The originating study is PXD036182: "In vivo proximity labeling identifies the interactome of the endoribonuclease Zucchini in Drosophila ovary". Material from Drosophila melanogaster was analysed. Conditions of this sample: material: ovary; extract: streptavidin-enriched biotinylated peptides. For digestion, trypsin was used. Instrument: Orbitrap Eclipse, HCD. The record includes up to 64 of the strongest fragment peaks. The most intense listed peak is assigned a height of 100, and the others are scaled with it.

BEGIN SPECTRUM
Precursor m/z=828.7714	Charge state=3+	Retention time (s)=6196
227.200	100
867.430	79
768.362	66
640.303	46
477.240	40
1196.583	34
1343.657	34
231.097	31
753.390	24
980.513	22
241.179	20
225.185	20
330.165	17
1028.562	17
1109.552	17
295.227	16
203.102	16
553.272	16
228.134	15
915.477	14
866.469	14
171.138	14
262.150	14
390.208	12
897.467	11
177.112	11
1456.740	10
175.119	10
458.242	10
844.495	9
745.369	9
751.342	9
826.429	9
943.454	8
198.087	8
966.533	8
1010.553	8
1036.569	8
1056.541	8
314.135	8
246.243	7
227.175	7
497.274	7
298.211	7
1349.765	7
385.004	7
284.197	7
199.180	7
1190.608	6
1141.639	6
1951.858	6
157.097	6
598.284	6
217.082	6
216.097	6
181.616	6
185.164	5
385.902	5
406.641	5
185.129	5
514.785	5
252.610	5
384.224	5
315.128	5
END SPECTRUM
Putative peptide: TEVSQSIVALLFSEIVQYSQSR
Match probability: 99%
Modified residues: none; Monoisotopic mass: 2483.2908 Da; Error: +0.6 ppm; Bonds covered: 16 of 21; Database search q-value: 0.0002; Protein match: Trafficking protein particle complex subunit 5 (Trs31, Q7K2Q8); Species: Drosophila melanogaster; Neutral mass: 2483.292 Da; Stretches of unproven order: T1-E2, S4-I7, V8-A9
Ions assigned:
* 175.12 = y1+
* 185.13 = internal AL
* 198.09 = internal SQ-H2O
* 199.18 = internal LL-CO
* 203.10 = a2+
* 216.10 = internal SQ
* 217.08 = internal SE
* 227.18 = internal LL
* 228.13 = internal VQ
* 231.10 = b2+
* 262.15 = y2+
* 284.20 = internal IVA
* 298.21 = internal ALL
* 330.17 = b3+
* 390.21 = y3+
* 477.24 = y4+
* 640.30 = y5+
* 745.37 = b7+
* 768.36 = y6+
* 826.43 = b8-H2O+
* 867.43 = y7+
* 897.47 = b9-H2O+
* 915.48 = b9+
* 980.51 = y8+
* 1010.55 = b10-H2O+
* 1028.56 = b10+
* 1109.55 = y9+
* 1141.64 = b11+
* 1196.58 = y10+
* 1343.66 = y11+
* 1456.74 = y12+